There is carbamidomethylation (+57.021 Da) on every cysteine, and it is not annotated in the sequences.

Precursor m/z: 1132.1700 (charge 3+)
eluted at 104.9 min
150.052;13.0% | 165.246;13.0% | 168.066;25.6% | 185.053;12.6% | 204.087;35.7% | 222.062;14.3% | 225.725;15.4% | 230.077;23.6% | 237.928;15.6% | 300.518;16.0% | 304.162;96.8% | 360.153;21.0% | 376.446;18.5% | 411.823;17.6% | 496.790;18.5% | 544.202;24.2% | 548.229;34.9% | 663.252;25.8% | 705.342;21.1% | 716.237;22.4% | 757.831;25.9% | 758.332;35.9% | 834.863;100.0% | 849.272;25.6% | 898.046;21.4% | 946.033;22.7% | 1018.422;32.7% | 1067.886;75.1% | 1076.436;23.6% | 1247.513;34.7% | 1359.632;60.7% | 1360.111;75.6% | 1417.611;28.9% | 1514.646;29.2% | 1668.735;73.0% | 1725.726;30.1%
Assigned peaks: y2 +ER at 304.162, y4 +ED at 548.229, y5 +D at 663.252, y8 +AHF at 1018.422, y11 +GGD at 1247.513, y13 +GI at 1417.611, y14 +P at 1514.646, y14^2 at 757.831, y16 +PG at 1668.735, y16^2 at 834.863, y27^2 at 1359.632, b2 +DN at 230.077, b5-NH3 at 544.202, PFD internal at 360.153, y14^2 isotope at 758.332
Best hit: DNSPFDGPGGNLAHAFQPGPGIGGDAHFDEDER with an M+1 precursor [probable, 85%]; alternatively other [unlikely, 15%]
Theoretical neutral mass: 3392.4719 Da
Share of listed intensity explained: 55%
Bonds covered: 10 of 32
Taxon: Homo sapiens
Residues whose order the peaks leave open: D1-N2, S3-D6, G7-Q17, P18-G19, G21-I22, G23-D25, A26-F28, E30-D31, E32-R33

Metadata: Species sampled: Homo sapiens. Experimental condition: material: monocyte culture supernatant (secretome); method: SDS-PAGE in-gel digest, nanoLC-MS/MS Q Exactive HCD, label-free. Protease: trypsin. Ion dissociation was performed by HCD.